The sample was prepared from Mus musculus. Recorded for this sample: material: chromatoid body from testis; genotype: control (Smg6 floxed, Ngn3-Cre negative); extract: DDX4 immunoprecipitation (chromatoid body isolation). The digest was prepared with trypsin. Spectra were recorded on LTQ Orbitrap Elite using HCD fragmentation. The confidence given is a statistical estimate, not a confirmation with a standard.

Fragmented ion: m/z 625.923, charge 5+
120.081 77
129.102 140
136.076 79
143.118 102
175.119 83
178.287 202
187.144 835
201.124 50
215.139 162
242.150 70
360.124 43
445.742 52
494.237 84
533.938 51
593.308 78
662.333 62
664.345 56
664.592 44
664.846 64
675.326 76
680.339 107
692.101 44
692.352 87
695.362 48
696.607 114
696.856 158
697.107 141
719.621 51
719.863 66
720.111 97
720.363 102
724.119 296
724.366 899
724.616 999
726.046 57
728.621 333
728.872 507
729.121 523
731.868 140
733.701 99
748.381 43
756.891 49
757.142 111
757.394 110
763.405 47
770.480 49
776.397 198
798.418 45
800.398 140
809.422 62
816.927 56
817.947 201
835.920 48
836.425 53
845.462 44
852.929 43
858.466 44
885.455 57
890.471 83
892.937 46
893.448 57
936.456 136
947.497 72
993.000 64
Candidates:
  TLQEDLVKDVLSNAHIQNELEREFER: near certain, 99%
Modified residues: none | Molecular formula: C134H217N39O47 | Calculated monoisotopic mass: 3124.5789 Da | Explained intensity: 27% | Cleavages seen: 14 of 25 | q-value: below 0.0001 | Protein: DNA-directed RNA polymerase II subunit RPB1 (Polr2a, P08775) | Species: Mus musculus | Precursor neutral mass: 3124.579 Da | Order not shown by the fragments: T1-L2, Q3-E4, D5-L6, Q17-E25
Peak assignments:
mz,ion
120.08,imm F
175.12,y1
187.14,a2
215.14,b2
533.94,y12(3+)
662.33,y16(3+)
675.33,y10(2+)
695.36,y17(3+)
731.87,y11(2+)
733.70,y18(3+)
776.40,y19(3+)
800.40,y12(2+)
809.42,y20(3+)
835.92,y13(2+)
836.43,y13(2+) isotope
885.46,y22(3+)
892.94,y14(2+)
936.46,y15(2+)
993.00,y16(2+)